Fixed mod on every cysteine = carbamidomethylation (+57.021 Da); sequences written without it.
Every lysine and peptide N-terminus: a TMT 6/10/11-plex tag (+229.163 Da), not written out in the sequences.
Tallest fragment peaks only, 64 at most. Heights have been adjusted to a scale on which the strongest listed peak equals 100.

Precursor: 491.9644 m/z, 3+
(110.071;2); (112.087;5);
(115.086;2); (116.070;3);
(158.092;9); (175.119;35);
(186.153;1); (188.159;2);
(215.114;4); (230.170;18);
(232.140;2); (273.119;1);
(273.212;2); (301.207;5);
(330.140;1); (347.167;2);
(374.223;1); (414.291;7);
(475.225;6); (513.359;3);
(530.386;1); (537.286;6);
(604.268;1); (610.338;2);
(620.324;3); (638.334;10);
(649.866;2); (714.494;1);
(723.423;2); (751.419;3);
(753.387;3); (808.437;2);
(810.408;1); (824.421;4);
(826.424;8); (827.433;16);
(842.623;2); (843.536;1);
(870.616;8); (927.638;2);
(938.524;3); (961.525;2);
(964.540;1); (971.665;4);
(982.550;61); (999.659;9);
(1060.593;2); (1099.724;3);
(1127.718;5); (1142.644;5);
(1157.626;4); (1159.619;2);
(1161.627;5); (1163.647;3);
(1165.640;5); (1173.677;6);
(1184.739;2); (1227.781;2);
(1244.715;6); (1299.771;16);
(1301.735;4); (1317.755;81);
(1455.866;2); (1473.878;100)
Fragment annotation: 175.119 -> y1+, 347.167 -> y3+, 475.225 -> y4+, 604.268 -> y5+, 961.525 -> y6+, 1060.593 -> y7+, 1173.677 -> y8+, 301.207 -> b1+, 414.291 -> b2+, 513.359 -> b3+, 870.616 -> b4+, 999.659 -> b5+, 1127.718 -> b6+, 1184.739 -> b7+, 1299.771 -> b8+, 158.092 -> y1-NH3+, 273.119 -> y2-NH3+, 330.140 -> y3-NH3+, 273.212 -> a1+, 842.623 -> a4+, 971.665 -> a5+, 1099.724 -> a6+, 1473.878 -> prec+, 112.087 -> Imm-R-NH3, 230.170 -> tag ion
Proposed sequence: ALVKEQGDR
Certainty: 99%
Alternative assignments: n/a
PTMs: only the fixed ones
From protein: Coronin-1B (CORO1B, Q9BR76)
Position in protein: 465-473
Organism: Homo sapiens
Precursor neutral mass: 1472.871 Da
Order taken from the database: none

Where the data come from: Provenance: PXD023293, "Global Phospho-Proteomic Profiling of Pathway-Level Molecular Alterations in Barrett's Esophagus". Source organism: Homo sapiens. Experimental condition: material: esophageal biopsy; multiplexed: Barrett's esophagus, paired adjacent normal and non-Barrett's control biopsies. enzyme=trypsin. The instrument in this experiment was Q Exactive HF-X. Peaks come from MaxQuant's processed lists, in which most multiply charged fragments are given as 1+.